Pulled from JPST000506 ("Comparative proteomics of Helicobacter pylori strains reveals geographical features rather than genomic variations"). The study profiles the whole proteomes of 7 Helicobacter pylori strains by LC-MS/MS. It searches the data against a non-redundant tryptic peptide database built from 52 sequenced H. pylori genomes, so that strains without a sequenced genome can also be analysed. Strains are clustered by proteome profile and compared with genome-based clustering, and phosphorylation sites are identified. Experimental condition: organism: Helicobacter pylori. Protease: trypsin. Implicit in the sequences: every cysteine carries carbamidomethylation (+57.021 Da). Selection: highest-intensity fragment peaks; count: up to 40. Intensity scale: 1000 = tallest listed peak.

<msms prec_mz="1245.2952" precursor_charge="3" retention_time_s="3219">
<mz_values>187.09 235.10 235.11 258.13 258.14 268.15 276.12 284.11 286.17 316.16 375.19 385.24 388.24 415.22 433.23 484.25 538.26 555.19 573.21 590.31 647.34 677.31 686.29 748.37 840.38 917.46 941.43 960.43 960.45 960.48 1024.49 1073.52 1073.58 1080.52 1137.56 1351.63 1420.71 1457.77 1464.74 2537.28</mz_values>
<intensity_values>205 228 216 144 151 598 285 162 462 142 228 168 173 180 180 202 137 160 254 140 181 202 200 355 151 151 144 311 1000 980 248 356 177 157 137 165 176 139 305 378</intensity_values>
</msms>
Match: VSVVFQSFGFVPIETPHLEYAEALLPDASSDIQK, probability 0.60
Observed mass: 3732.864 Da
Assigned peaks: y2-NH3 (258.14), b4 (385.24), int(PDASSD) (573.21), y5 (590.31), y7 (748.37), y9 (960.45), y10 (1073.52), y26^2 (1420.71), y14 (1457.77), y23 (2537.28)